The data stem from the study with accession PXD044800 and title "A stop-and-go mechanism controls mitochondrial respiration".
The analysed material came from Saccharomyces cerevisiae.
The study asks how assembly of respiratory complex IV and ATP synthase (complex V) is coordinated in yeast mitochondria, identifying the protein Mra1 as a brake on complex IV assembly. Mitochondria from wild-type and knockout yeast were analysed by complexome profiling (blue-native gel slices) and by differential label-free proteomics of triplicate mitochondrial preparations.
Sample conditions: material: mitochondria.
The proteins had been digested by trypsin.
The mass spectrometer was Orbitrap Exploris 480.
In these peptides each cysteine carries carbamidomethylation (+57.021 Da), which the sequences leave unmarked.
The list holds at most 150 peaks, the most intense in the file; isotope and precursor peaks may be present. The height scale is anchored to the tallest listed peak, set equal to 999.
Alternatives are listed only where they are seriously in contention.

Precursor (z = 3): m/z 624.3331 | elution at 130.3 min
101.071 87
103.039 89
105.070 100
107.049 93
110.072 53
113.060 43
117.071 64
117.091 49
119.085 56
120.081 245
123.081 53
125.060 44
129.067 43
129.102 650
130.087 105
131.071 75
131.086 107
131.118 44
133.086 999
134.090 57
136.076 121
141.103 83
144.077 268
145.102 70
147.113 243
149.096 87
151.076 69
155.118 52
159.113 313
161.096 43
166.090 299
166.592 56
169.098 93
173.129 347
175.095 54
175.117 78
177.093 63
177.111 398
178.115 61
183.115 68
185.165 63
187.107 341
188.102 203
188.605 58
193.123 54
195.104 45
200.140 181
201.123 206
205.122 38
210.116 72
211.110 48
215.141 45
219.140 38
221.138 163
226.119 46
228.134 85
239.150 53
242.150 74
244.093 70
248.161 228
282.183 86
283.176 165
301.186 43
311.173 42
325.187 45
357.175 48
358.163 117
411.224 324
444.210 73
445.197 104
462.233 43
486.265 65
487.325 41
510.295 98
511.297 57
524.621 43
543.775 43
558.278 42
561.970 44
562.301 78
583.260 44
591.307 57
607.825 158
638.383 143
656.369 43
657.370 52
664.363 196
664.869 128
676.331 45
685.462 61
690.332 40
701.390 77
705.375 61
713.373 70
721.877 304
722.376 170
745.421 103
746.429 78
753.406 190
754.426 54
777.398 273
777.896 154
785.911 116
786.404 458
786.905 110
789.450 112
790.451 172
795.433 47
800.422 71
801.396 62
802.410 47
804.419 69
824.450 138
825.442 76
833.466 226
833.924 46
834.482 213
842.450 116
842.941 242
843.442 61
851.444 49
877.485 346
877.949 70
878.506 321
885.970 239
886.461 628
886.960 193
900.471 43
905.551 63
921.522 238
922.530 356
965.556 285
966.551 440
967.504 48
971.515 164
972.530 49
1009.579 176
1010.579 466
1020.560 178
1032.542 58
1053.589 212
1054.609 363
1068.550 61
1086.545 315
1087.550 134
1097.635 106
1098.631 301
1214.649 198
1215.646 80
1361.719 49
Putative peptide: VSLQ[+0.9840]DIKDFADKVYTK
Match confidence: 90%
Other possibilities: VSLQDIKDFADKVYTK at M+1 5%
Chemical formula: C85H135N19O28
Theoretical neutral mass: 1869.9724 Da
Error: +2.7 ppm
Share of listed intensity explained: 39%
Bonds covered: 15 of 15
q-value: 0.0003
Measured neutral mass: 1869.977 Da
Residues whose order the peaks leave open: none
Peak annotations for the leading candidate:
  147.113 y(1) +K
  248.161 y(2) +T
  411.224 y(3) +Y
  510.295 y(4) +V
  638.383 y(5) +K
  753.406 y(6) +D
  824.450 y(7) +A
  971.515 y(8) +F
  486.265 y(8)^2
  1086.545 y(9) +D
  543.775 y(9)^2
  1214.649 y(10) +K
  607.825 y(10)^2
  664.363 y(11)^2 +I
  721.877 y(12)^2 +D
  786.404 y(13)^2 +Q[+0.9840]
  842.941 y(14)^2 +L
  562.301 y(14)^3
  886.461 y(15)^2 +S
  591.307 y(15)^3
  187.107 b(2) +VS
  900.471 b(8)
  1361.719 b(12)
  129.102 y(1)-18
  130.087 y(1)-17
  1068.550 y(9)-18
  713.373 y(12)-17^2
  777.398 y(13)-18^2
  833.924 y(14)-18^2
  877.949 y(15)-17^2
  169.098 b(2)-18
  282.183 b(3)-18
  159.113 a(2)
  358.163 int. LQ[+0.9840]D
  462.233 int. KDFA
  120.081 immonium F
  136.076 immonium Y
  511.297 y(4) M+1
  664.869 y(11)^2 M+1
  722.376 y(12)^2 M+1
  777.896 y(13)-18^2 M+1
  786.905 y(13)^2 M+1
  843.442 y(14)^2 M+1
  886.960 y(15)^2 M+1
  1087.550 y(9) M+1
  1215.646 y(10) M+1